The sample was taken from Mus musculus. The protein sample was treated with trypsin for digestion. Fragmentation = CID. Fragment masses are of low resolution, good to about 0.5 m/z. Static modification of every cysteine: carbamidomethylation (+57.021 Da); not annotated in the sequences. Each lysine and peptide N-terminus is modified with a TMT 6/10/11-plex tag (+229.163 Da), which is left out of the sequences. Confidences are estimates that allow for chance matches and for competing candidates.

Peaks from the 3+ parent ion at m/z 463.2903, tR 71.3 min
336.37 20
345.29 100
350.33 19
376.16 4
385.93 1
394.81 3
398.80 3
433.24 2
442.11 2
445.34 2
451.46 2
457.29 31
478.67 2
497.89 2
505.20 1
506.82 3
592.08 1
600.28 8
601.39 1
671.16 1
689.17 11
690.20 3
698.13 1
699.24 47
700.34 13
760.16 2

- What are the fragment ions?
  y1 376.16 | y4 689.17 | y4^2+ 345.29 | y5^2+ 394.81 | b4 600.28 | b5 699.24 | b5^2+ 350.33 | b6^2+ 398.80 | b8^2+ 506.82 | b8-H2O^2+ 497.89 | y4-H2O^2+ or y4-NH3^2+ 336.37 | precursor-H2O^3+ 457.29 | b4 isotope 601.39 | y4 isotope 690.20 | b5 isotope 700.34

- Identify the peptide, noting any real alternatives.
  SGILVPSEK (prob. 0.99)

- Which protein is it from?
  Microtubule-associated protein 2 (Map2, P20357), residues 1635 to 1643.

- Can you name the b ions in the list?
  b4, b5, b6 and b8.

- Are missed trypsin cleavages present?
  No missed sites.

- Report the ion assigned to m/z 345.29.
  The ion at m/z 345.29 is y4^2+, corresponding to the last 4 residues (PSEK), charge 2+.